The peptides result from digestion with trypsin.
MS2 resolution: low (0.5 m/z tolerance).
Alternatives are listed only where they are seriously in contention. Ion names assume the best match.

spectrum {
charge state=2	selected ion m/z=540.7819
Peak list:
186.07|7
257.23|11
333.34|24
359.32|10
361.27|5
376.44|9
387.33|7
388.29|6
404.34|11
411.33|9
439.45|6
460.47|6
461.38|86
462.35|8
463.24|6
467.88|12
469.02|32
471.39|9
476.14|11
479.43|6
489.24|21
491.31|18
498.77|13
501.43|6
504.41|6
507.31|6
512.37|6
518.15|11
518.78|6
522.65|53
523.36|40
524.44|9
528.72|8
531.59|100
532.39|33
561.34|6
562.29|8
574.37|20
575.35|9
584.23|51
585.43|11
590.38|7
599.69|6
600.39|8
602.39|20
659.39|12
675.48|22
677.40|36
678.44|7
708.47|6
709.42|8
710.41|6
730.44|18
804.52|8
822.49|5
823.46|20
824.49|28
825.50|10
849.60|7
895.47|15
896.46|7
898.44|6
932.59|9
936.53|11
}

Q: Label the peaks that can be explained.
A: y3 +SVK 333.34, y4 +A 404.34, y5 +G 461.38, y6 +L 574.37, y7 +T 675.48, y8 +E 804.52, b4 507.31, b6 +LG 677.40, y4-NH3 387.33, b4-H2O 489.24, b5-H2O 602.39, b6-H2O 659.39, b7-H2O 730.44, a4 479.43, prec-H2O^2+ 531.59, y5 13C 462.35, y6 13C 575.35, b6 13C 678.44

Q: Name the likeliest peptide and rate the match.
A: EFETLGASVK, very strong

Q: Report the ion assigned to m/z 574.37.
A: The ion y6 gives the peak at m/z 574.37; it corresponds to the last 6 residues (LGASVK), charge 1+.

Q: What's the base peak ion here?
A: At m/z 531.59: prec-H2O^2+, corresponding to the whole peptide after loss of water.

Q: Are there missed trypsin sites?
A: There are none.